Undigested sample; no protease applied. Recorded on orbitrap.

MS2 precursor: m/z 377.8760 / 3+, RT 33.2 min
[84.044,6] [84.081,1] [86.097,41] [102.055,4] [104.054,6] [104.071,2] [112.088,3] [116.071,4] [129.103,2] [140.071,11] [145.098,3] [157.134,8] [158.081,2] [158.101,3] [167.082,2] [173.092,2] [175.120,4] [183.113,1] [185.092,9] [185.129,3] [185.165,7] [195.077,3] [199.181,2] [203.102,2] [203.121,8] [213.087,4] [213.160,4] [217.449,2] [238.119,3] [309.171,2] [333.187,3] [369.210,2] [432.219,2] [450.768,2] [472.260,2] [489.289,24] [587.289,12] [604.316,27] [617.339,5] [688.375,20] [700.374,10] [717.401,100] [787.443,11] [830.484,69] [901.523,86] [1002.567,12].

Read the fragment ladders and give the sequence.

The precursor sits at m/z 377.8760 with charge 3+, so the neutral mass is 1130.606 Da.

y series from the C-terminal end, starting value H2O + H+ (19.018):
y1 175.120: +156.102 = R
y3 333.187: +158.067 = possibly A + S, or G + T
y4 489.289: +156.102 = R
y5 604.316: +115.027 = D
y6 717.401: +113.085 = L/I
y7 830.484: +113.083 = L/I
y8 901.523: +71.039 = A
y9 1002.567: +101.044 = T
Subtracting the last y ion from MH+: 129.05 = E

From these steps alone: ETALLDR[158.067 Da]R. Any L could be I.

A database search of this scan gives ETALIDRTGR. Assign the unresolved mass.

The gap of 158.067 is TG, calculated 158.069.
Its calculated mass is 1130.604 Da, and the precursor gives 1130.606.

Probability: 0.99
What each peak is: 84.044: imm(E-H2O), 86.097: imm(L/I), 102.055: a1+, 112.088: imm(R-NH3), 145.098: int(TA-CO), 157.134: int(AL-CO), 173.092: int(TA), 175.120: y1+, 185.129: int(AL), 203.102: a2+, 213.087: b2-H2O+, 333.187: y3+, 472.260: y4-NH3+, 489.289: y4+, 587.289: y5-NH3+, 604.316: y5+, 700.374: y6-NH3+, 717.401: y6+, 830.484: y7+, 901.523: y8+, 1002.567: y9+